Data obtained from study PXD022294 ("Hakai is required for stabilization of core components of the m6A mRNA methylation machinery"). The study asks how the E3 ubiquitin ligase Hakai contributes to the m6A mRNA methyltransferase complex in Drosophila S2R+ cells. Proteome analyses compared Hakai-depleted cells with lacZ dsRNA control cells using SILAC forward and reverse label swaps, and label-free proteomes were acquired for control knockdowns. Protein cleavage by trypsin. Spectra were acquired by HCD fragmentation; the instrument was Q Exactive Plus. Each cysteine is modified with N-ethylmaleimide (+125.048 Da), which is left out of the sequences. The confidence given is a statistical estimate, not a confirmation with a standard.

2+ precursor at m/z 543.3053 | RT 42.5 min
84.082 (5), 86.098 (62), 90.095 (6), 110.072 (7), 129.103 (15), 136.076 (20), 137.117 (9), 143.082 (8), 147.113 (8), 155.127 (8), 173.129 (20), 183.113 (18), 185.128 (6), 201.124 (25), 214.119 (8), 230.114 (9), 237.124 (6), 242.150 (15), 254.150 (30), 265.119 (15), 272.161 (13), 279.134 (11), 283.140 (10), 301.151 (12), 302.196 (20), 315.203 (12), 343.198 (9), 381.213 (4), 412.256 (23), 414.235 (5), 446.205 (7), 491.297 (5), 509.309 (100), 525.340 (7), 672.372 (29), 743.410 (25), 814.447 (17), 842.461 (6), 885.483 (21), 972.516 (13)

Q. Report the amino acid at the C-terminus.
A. Lysine, written K.

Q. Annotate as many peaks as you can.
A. y1+ at 147.113; y3+ at 315.203; y4+ at 412.256; y5+ at 509.309; y6+ at 672.372; y7+ at 743.410; y8+ at 814.447; y9+ at 885.483; y10+ at 972.516; b2+ at 201.124; b3+ at 272.161; b4+ at 343.198; b5+ at 414.235; y1-H2O+ at 129.103; b2-H2O+ at 183.113; b3-H2O+ at 254.150; a2+ at 173.129; AA internal at 143.082; AAA internal at 214.119; SAA internal at 230.114; SAAA internal at 301.151; immonium K-NH3 at 84.082; immonium L/I at 86.098; immonium Y at 136.076

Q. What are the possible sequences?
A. LSAAAYPPPAK
Assignment confidence: 99%

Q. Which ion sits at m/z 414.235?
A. m/z 414.235 = b5+; the first 5 residues (LSAAA), charge 1+.

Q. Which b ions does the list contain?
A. b2, b3, b4 and b5.